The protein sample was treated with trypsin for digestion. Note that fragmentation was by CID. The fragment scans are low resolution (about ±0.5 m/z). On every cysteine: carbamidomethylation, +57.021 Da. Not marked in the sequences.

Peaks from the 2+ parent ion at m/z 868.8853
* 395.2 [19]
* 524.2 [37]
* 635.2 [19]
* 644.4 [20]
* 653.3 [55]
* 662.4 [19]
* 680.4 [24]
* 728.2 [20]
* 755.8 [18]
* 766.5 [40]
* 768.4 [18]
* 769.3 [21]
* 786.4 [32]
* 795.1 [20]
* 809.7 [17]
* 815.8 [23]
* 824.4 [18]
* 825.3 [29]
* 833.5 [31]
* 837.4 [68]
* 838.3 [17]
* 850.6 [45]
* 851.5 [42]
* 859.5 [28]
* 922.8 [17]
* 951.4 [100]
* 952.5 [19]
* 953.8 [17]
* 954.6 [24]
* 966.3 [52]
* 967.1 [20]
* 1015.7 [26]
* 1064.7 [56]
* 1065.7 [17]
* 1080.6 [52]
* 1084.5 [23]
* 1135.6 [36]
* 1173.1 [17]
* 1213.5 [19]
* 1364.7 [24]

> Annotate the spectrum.
951.4,y8
837.4,y7
1064.7,y9
653.3,y5
766.5,y6
524.2,y4
1135.6,y10
786.4,b8
1364.7,y12
1084.5,b11
769.3,b8-NH3
952.5,y8 13C
635.2,y5-H2O
395.2,y3
1213.5,b12
768.4,b8-H2O
838.3,y7 13C
1065.7,y9 13C

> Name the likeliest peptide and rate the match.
{"GADENDALNALEETM(ox)K": "99%"}

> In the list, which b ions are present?
b8, b11 and b12.

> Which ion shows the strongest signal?
The signal at m/z 951.4 is annotated y8: the last 8 residues (NALEETMK), charge 1+.